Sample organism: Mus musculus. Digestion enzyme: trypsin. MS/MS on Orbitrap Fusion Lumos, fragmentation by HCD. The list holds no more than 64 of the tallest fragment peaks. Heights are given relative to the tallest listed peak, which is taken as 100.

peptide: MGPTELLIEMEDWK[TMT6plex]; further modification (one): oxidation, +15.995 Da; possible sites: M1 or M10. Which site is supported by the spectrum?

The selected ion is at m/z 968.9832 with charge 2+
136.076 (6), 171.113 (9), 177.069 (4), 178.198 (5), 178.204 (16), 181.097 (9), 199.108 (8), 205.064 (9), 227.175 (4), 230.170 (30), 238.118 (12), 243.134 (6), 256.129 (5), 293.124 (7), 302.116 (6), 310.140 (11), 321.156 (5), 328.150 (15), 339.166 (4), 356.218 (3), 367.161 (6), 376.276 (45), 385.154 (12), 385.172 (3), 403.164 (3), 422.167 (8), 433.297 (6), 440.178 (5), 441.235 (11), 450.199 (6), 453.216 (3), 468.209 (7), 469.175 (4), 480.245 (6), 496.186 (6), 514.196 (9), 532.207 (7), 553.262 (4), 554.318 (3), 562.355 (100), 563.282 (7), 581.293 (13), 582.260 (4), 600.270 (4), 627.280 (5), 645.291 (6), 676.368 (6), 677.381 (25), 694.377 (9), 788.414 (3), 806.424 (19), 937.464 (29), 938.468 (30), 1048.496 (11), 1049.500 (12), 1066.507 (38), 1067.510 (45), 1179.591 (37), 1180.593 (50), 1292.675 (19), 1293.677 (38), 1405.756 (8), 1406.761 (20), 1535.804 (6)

M1 carries the modification: M[Oxidation]GPTELLIEMEDWK[TMT6plex]. M1 accounts for y5 at 937.464, y6 at 1066.507 and y7 at 1179.591, which M10 cannot do.

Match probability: 0.98
Labelled peaks: 562.355 [y2]; 1180.593 [y7 M+1]; 1067.510 [y6 M+1]; 376.276 [y1]; 1066.507 [y6]; 1179.591 [y7]; 230.170 [intact tag]; 938.468 [y5 M+1]; 937.464 [y5]; 677.381 [y3]; 1292.675 [y8]; 806.424 [y4]; 328.150 [int(PTE)]; 581.293 [y7-H2O(2+)]; 238.118 [b3-CH4SO]; 385.154 [b4-H2O]; 1049.500 [y6-H2O M+1]; 310.140 [int(PTE-H2O)]; 1048.496 [y6-H2O]; 441.235 [int(PTEL)]; 181.097 [int(PT-H2O)]; 514.196 [b5-H2O]; 694.377 [y9-H2O(2+)]; 171.113 [int(PT-CO)]; 205.064 [b2]; 199.108 [int(PT)]; 1405.756 [y9]; 468.209 [b5-CH4SO]; 532.207 [b5]; 645.291 [b6]; 302.116 [b3]; 243.134 [int(EL)]; 256.129 [int(GPT)]; 627.280 [b6-H2O]; 227.175 [int(LL)]; 177.069 [a2]; 339.166 [b4-CH4SO]; 356.218 [int(ELL)]; 403.164 [b4]; 554.318 [int(PTELL)]; 788.414 [y4-H2O]; 385.172 [int(GPTE)]